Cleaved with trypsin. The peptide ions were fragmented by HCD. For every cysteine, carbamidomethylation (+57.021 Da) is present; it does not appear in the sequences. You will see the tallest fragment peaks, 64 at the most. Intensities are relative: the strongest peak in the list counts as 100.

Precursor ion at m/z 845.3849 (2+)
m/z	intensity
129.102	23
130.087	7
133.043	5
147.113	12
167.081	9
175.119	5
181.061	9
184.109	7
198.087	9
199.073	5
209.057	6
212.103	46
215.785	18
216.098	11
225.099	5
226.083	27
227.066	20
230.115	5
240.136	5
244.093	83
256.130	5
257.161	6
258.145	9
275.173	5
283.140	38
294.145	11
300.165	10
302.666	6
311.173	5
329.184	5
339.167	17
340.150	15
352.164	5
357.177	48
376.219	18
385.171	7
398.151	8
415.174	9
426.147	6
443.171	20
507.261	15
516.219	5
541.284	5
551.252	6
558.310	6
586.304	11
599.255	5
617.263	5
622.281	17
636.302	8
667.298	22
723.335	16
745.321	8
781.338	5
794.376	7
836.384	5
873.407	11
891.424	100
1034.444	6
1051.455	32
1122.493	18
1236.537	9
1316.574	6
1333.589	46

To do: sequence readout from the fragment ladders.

The precursor ion at m/z 845.3849 carries charge 2+, so its neutral mass is 1688.755 Da.

For the y series, read from the C-terminus and start from water plus a proton (19.018):
y1 147.113: +128.095 = K
y2 275.173: +128.060 = Q
y3 376.219: +101.046 = T
y4 507.261: +131.042 = M
y5 636.302: +129.041 = E
y6 723.335: +87.033 = S
y7 794.376: +71.041 = A
y8 891.424: +97.048 = P
y9 1051.455: +160.031 = C(+57.02)
y10 1122.493: +71.038 = A
y11 1236.537: +114.044 = N
y12 1333.589: +97.052 = P
MH+ minus the last y ion: 356.17 = a stretch that the mass alone does not identify

b ladder as read from the N-terminus, with a proton (1.007) as the base:
b2 244.093: +243.086 = tentatively D + Q, or E + N, or G + W, order unknown
b3 357.177: +113.084 = L/I

From these steps alone: [gap 243.086]LPNACPASEMTQK. L stands for leucine or isoleucine, which have the same mass.

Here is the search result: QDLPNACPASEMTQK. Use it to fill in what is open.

243.086 Da is QD, whose residues add up to 243.086.
Calculated mass 1688.750 Da; observed 1688.755 Da.

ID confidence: 99%
Identified fragments: {"y1-H2O": 129.102, "y1-NH3": 130.087, "immonium C(cam)": 133.043, "y1": 147.113, "internal PN-CO": 184.109, "internal PN": 212.103, "a2": 216.098, "b2-H2O": 226.083, "b2-NH3": 227.066, "internal TQ": 230.115, "b2": 244.093, "internal PAS": 256.130, "y2-H2O": 257.161, "y2-NH3": 258.145, "y2": 275.173, "internal PNA": 283.140, "a3": 329.184, "b3-H2O": 339.167, "b3-NH3": 340.150, "b3": 357.177, "y3": 376.219, "internal PASE": 385.171, "internal PNAC": 443.171, "y4": 507.261, "b5-NH3": 551.252, "internal PASEMT": 617.263, "b6-NH3": 622.281, "y5": 636.302, "y12++": 667.298, "y6": 723.335, "y7": 794.376, "parent-H2O++": 836.384, "y8-H2O": 873.407, "y8": 891.424, "y9": 1051.455, "y10": 1122.493, "y11": 1236.537, "y12-NH3": 1316.574, "y12": 1333.589}